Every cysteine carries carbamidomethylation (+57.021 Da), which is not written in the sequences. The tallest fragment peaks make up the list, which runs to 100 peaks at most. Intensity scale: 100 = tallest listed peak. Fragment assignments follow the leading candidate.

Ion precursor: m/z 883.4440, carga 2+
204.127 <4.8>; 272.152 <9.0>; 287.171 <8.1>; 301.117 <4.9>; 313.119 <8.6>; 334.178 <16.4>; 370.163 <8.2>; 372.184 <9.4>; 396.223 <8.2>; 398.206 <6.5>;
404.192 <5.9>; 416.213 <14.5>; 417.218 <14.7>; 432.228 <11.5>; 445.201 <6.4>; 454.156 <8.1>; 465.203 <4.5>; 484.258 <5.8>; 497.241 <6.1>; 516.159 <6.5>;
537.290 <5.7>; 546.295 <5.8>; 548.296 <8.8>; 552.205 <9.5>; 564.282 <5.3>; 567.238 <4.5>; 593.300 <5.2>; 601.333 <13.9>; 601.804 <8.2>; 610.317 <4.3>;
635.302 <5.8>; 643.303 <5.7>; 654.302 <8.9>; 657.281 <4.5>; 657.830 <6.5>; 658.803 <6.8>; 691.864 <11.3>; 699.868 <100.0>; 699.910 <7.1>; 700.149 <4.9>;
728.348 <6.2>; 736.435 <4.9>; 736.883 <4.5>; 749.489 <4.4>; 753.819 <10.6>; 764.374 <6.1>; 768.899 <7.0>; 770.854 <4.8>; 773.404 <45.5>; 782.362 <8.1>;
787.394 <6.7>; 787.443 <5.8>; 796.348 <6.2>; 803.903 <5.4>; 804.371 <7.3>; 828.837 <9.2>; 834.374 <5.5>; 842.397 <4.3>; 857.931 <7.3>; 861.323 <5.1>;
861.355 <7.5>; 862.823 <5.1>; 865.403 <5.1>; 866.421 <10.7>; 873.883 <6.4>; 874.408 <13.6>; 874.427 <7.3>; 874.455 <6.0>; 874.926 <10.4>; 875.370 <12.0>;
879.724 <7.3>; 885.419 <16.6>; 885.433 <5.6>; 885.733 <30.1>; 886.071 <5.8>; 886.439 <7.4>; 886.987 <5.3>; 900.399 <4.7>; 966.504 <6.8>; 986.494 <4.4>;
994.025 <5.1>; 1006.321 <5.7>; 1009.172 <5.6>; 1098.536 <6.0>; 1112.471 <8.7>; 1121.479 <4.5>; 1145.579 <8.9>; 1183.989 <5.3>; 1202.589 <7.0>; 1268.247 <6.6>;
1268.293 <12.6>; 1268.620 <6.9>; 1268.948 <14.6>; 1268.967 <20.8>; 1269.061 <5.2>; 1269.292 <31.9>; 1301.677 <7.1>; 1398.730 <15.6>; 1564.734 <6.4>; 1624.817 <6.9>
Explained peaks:
699.868	y14^2
773.404	y15^2
1398.730	y14
416.213	y4
601.333	y6
874.926	p-NH3^2
1145.579	y11
601.804	y12^2
874.427	p-H2O^2
1301.677	y13
1202.589	y12
398.206	y4-H2O
564.282	b5
593.300	y12-NH3^2
301.117	int(GNE)
610.317	int(PVGNEL)
Proposed peptide: GYFPVGNELTSGKPDGK
Match probability: 90%
Calculated monoisotopic mass: 1764.8683 Da
Precursor error: +2.9 ppm
Explained intensity: 28%
Cleavages seen: 7 of 16
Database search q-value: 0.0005
Order taken from the database: G1-Y2, N7-S11, G12-K13, P14-K17

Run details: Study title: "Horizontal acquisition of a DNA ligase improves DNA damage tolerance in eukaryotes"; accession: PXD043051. The sample was obtained from Adineta vaga. Sample details: material: whole animal soluble protein extract. Proteolytic enzyme: trypsin. Instrument | timsTOF Pro.